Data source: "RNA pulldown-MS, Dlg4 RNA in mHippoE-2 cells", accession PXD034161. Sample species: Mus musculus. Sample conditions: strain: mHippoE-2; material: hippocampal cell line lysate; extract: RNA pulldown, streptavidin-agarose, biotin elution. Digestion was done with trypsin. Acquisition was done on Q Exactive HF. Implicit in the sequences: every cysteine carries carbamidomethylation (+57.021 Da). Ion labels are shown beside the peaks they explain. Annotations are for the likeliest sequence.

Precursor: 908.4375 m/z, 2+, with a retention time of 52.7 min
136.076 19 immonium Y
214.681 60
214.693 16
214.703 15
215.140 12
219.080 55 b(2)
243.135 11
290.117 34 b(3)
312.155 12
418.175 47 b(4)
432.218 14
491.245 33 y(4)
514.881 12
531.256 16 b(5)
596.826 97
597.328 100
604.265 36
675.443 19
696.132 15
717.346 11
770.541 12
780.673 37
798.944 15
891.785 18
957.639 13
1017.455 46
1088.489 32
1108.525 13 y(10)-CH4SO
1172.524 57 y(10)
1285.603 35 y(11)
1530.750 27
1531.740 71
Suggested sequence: M[+15.9949]AAQIIGNM[+15.9949]YSLTDQK
Confidence: fairly high
Lower-ranked matches: -
PTMs: oxidation on M1 and oxidation on M9
Share of listed intensity explained: 31%
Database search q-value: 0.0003
Source protein: Stalled ribosome sensor GCN1 (Gcn1, E9PVA8)
Organism: Mus musculus
Residues the ladder does not order: M1-A2, G7-L12, T13-K16